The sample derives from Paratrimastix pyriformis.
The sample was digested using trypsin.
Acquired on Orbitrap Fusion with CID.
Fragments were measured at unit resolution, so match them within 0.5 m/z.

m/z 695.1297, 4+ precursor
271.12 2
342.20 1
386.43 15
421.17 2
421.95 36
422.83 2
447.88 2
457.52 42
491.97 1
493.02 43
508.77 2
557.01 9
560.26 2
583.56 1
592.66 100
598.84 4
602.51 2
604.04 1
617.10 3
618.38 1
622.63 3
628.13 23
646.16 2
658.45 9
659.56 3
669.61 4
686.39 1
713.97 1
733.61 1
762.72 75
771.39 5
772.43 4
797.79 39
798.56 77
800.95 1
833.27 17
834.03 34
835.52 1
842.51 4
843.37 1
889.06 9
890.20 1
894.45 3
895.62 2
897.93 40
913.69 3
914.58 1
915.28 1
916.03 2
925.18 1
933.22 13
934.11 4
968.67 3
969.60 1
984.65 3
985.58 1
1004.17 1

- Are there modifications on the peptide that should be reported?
  Affirmative: a TMT 6/10/11-plex tag on the N-terminus.

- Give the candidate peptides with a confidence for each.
  (+229.16)-FAPLIAAAQAAPGFVGTAPATPDTHR (99%)

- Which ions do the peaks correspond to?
    762.72 y15++
  493.02 b8++
  457.52 y13+++ or b7++
  897.93 y18++
  797.79 y16++
  421.95 b6++
  628.13 b11++
  833.27 y17++
  386.43 b5++
  933.22 y19++
  557.01 b9++
  658.45 b4+
  598.84 y18+++
  842.51 b6+
  894.45 y8+
  984.65 b8+
  913.69 b7+
  659.56 b4+ isotope
  968.67 y20++
  646.16 y20+++
  843.37 b6+ isotope
  914.58 b7+ isotope
  985.58 b8+ isotope

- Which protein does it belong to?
  Hydroxylamine reductase (PAPYR_8970, A0ABQ8U9F8), residues 350 to 375.

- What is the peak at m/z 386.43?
  The peak at m/z 386.43 is b5++: the first 5 residues (FAPLI), charge 2+.

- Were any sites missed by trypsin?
  No.

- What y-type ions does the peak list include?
  y8, y15, y16, y17, y18, y19 and y20.